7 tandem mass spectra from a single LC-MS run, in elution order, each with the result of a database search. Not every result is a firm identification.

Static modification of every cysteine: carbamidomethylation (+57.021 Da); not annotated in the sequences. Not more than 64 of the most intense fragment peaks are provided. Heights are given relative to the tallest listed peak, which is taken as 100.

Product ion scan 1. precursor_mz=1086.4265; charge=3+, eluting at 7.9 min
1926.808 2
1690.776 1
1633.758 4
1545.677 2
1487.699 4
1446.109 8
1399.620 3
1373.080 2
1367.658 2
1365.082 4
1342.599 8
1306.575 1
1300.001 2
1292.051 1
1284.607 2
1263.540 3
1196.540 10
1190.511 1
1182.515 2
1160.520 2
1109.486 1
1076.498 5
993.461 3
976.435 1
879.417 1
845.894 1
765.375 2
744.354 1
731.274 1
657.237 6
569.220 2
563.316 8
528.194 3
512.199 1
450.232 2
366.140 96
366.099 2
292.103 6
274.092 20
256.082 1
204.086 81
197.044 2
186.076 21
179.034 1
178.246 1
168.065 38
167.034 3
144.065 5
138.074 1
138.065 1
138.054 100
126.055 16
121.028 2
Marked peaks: y4 (450.232), y5 +I (563.316), y7 +SD (765.375), y8 +N (879.417), HexNAc fragment oxonium (138.054), HexNAc fragment oxonium (144.065), HexNAc-2H2O oxonium (168.065), HexNAc-H2O oxonium (186.076), HexNAc oxonium (204.086), NeuAc-H2O oxonium (274.092), NeuAc oxonium (292.103), HexHexNAc oxonium (366.140), HexHexNAcFuc oxonium (512.199), Hex2HexNAc oxonium (528.194), HexHexNAcNeuAc oxonium (657.237), Y0 (993.461), Y1 (1196.540), Y1+Fuc (1342.599), Y2 (1399.620), Y2+Fuc (1545.677)
Best hit: N[+2262.8143]NSDISSTR isolated at M+1
Confidence: good, 90%
Taxon: Homo sapiens

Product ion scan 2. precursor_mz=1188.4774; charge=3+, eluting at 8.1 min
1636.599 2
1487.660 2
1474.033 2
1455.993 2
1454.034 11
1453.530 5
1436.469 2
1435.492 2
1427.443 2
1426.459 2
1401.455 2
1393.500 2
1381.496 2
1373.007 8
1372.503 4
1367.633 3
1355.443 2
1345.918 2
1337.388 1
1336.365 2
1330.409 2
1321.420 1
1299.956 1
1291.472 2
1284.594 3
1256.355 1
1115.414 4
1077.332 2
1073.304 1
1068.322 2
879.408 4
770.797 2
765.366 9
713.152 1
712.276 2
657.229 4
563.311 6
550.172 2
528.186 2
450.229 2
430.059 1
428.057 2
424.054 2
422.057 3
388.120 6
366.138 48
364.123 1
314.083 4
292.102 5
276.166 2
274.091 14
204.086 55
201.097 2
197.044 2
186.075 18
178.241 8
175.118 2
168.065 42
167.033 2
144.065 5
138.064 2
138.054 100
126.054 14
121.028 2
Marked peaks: none
Best hit: no reliable match

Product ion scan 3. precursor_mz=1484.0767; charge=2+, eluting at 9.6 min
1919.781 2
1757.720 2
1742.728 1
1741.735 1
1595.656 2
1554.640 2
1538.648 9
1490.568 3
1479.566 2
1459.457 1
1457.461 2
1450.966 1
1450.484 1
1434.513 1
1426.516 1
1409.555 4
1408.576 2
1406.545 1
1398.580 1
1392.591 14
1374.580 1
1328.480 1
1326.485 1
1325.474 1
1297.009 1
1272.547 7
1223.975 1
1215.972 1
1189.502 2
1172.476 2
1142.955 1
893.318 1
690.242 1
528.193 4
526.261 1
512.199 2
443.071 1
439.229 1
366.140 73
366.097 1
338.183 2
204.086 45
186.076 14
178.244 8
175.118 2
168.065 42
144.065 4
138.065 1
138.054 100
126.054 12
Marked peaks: none
Best hit: not identified

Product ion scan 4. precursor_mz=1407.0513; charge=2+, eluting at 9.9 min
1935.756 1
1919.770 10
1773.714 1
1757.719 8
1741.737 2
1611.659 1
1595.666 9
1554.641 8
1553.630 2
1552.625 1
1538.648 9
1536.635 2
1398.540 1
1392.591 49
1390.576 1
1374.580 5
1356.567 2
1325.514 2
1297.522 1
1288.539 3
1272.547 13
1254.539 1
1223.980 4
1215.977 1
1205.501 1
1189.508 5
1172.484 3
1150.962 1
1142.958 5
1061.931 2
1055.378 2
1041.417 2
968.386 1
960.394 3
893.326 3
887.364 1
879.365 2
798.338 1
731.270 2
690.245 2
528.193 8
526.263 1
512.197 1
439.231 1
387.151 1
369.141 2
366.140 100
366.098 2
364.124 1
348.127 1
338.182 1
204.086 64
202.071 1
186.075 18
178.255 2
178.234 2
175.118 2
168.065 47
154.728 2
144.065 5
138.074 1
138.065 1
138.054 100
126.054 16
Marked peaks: y1 +R (175.118), y2 +Y (338.182), y3 +T (439.231), y4 +S (526.263), b3 +EEQ (387.151), b3-H2O (369.141), HexNAc fragment oxonium (138.054), HexNAc fragment oxonium (144.065), HexNAc-2H2O oxonium (168.065), HexNAc-H2O oxonium (186.075), HexNAc oxonium (204.086), HexHexNAc oxonium (366.140), Hex2HexNAc oxonium (528.193), Y2^2 (798.338), Y3^2 (879.365), Y4^2 (960.394), Y5^2 (1041.417), Y0 (1189.508), Y1 (1392.591), Y2 (1595.666), Y3 (1757.719), Y4 (1919.770)
Best hit: EEQYNSTYR with an N-glycan of about 1623 Da, composition not settled, taking the precursor as the M+1 isotope peak
Confidence: good, 90%

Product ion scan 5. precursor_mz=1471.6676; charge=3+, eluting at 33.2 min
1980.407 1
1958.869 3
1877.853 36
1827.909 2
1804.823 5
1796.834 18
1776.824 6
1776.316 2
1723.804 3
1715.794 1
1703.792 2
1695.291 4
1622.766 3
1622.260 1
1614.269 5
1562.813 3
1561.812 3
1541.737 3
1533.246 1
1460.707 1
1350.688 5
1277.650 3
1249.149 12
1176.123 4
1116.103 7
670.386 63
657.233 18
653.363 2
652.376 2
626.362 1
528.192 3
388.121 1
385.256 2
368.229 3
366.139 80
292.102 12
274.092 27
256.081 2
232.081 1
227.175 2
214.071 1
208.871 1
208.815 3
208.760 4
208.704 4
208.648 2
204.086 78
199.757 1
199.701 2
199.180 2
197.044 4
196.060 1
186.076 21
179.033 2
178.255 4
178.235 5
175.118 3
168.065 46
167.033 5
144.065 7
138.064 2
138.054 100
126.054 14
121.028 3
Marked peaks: y1 +R (175.118), y3 +PL (385.256), y6 +PTS (670.386), b2 +II (227.175), y3-NH3 (368.229), y6-H2O (652.376), y6-NH3 (653.363), a2 (199.180), HexNAc fragment oxonium (138.054), HexNAc fragment oxonium (144.065), HexNAc-2H2O oxonium (168.065), HexNAc-H2O oxonium (186.076), HexNAc oxonium (204.086), NeuAc-H2O oxonium (274.092), NeuAc oxonium (292.102), HexHexNAc oxonium (366.139), Hex2HexNAc oxonium (528.192), HexHexNAcNeuAc oxonium (657.233), Y1^2 (1176.123), Y1+Fuc^2 (1249.149), Y2^2 (1277.650), Y2+Fuc^2 (1350.688)
Best hit: IIVPLNNREN[+2262.8143]ISDPTSPLR isolated at M+2
Confidence: good, 90%
Taxon: Homo sapiens

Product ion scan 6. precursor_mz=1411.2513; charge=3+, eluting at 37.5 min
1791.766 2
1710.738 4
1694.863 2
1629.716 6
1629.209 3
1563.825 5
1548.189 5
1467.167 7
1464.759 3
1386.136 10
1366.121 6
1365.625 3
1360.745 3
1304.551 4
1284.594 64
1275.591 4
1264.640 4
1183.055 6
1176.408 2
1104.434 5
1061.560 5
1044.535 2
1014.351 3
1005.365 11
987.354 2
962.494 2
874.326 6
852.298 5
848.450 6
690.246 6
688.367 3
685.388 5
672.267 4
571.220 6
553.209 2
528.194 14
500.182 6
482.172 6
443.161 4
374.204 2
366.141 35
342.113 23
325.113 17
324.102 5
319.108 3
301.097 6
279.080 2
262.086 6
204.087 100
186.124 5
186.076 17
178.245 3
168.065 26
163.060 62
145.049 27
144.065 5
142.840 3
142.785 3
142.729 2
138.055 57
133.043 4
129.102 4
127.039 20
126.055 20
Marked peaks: y2 +CY (342.113), y3 +T (443.161), y4 +G (500.182), y5 +A (571.220), y6 +T (672.267), y8 +SD (874.326), y9 +M (1005.365), y10 +V (1104.434), y12 +SL (1304.551), b4 (374.204), b7 +PTL (685.388), b8 +Y (848.450), b9 +N (962.494), b10 +V (1061.560), b13 +SLV (1360.745), y2-H2O (324.102), y4-H2O (482.172), y5-H2O (553.209), y9-H2O (987.354), b10-NH3 (1044.535), HexNAc fragment oxonium (138.055), HexNAc fragment oxonium (144.065), HexNAc-2H2O oxonium (168.065), HexNAc-H2O oxonium (186.076), HexNAc oxonium (204.087), HexHexNAc oxonium (366.141), Hex2HexNAc oxonium (528.194), Y0^2 (1183.055), Y1^2 (1284.594), Y2^2 (1386.136), Y3^2 (1467.167), Y4^2 (1548.189), Y5^2 (1629.209), internal-GK (186.124), internal-TC (262.086), internal-GTC-H2O (301.097), internal-GTC (319.108), internal-PTLYNV (688.367), immonium C(cam) (133.043), Y5^2 iso1 (1629.716)
Best hit: STGKPTLYN[+1864.6342]VSLVMSDTAGTCY isolated at M+2
Confidence: good, 90%
Taxon: Homo sapiens

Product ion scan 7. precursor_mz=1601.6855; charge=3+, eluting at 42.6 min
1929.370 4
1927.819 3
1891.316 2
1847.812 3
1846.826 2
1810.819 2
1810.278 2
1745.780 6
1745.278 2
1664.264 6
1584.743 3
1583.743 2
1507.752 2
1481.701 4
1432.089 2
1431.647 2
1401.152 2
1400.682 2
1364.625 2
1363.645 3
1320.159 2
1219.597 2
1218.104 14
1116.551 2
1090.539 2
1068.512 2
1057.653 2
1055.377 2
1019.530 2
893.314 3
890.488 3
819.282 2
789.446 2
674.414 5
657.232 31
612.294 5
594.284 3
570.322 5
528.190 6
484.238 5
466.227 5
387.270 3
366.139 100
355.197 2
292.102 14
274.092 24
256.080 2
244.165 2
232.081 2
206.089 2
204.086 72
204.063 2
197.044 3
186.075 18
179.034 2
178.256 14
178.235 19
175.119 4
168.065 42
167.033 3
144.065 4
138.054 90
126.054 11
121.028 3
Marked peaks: y1 +R (175.119), y3 +LV (387.270), y6 +STV (674.414), y7 +D (789.446), y8 +T (890.488), y9 +E (1019.530), y13 (1507.752), b6 (612.294), y10-NH3 (1116.551), b6-H2O (594.284), HexNAc fragment oxonium (138.054), HexNAc fragment oxonium (144.065), HexNAc-2H2O oxonium (168.065), HexNAc-H2O oxonium (186.075), HexNAc oxonium (204.086), NeuAc-H2O oxonium (274.092), NeuAc oxonium (292.102), HexHexNAc oxonium (366.139), Hex2HexNAc oxonium (528.190), HexHexNAcNeuAc oxonium (657.232), Y1^2 (1218.104), Y3^2 (1400.682), Y4^2 (1481.701)
Best hit: LDAPTNLQFVN[+2569.9046]ETDSTVLVR isolated at M+1
Confidence: good, 90%
Taxon: Homo sapiens

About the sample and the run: This one is from Homo sapiens. Recorded for this sample: material: blood plasma, purified IgG; clinical group: prostate carcinoma; extract: HILIC N-glycopeptide enrichment. The proteins had been digested by trypsin. Setup: Orbitrap Fusion Lumos, HCD.